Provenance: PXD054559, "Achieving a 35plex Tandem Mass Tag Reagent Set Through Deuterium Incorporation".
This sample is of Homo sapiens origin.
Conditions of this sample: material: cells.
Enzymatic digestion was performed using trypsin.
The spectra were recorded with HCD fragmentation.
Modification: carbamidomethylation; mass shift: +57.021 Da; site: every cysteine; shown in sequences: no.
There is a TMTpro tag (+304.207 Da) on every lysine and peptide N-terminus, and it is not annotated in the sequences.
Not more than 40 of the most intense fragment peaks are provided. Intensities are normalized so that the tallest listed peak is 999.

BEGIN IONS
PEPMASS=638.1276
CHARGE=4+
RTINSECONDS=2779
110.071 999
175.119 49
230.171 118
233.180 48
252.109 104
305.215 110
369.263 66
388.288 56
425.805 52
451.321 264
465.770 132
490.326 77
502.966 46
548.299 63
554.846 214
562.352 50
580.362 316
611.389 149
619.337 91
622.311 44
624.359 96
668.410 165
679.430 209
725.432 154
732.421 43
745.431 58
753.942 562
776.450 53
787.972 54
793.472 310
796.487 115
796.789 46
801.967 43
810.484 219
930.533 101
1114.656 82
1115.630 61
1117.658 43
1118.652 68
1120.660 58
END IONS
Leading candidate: KIEEINNGLHNVEK 0.99
Precursor mass error: +0.7 ppm | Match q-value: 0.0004 | Protein: Nesprin-2 (SYNE2, Q8WXH0) | Species: Homo sapiens | Precursor neutral mass: 2548.481 Da | Order not fixed by the main ion series: none
What each peak is:
mz,ion
110.07,Imm-H
252.11,internal-HN
305.22,intact tag
369.26,b1++
425.81,b2++
451.32,y1
465.77,y5++
490.33,b3++
554.85,b4++
562.35,y2-H2O
580.36,y2
611.39,b5++
624.36,b11+++
668.41,b6++
679.43,y3
725.43,b7++
745.43,b8-NH3++
753.94,b8++
776.45,y4-NH3
793.47,y4
801.97,b9-NH3++
810.48,b9++
930.53,y5